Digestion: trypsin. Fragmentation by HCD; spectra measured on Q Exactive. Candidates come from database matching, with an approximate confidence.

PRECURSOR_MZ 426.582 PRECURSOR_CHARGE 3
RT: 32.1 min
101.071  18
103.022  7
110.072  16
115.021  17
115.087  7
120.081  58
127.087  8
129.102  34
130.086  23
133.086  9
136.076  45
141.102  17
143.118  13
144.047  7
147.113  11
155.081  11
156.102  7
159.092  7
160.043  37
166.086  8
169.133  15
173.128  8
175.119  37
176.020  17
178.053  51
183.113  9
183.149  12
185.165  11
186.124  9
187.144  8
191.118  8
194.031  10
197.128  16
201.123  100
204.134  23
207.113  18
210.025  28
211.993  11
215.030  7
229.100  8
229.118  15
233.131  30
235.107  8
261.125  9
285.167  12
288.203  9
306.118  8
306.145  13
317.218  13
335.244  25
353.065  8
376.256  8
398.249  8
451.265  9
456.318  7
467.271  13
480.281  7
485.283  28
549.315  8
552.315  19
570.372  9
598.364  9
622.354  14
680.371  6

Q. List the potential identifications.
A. RQLSLQTYIR
Posterior probability: 99%

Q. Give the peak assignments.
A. 101.071 [imm Q], 136.076 [imm Y], 175.119 [y1], 191.118 [b3-17^2+], 285.167 [b2], 288.203 [y2], 398.249 [b3], 451.265 [y3], 467.271 [b4-18], 485.283 [b4], 552.315 [y4], 570.372 [a5], 598.364 [b5], 680.371 [y5]

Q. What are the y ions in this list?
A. y1, y2, y3, y4 and y5.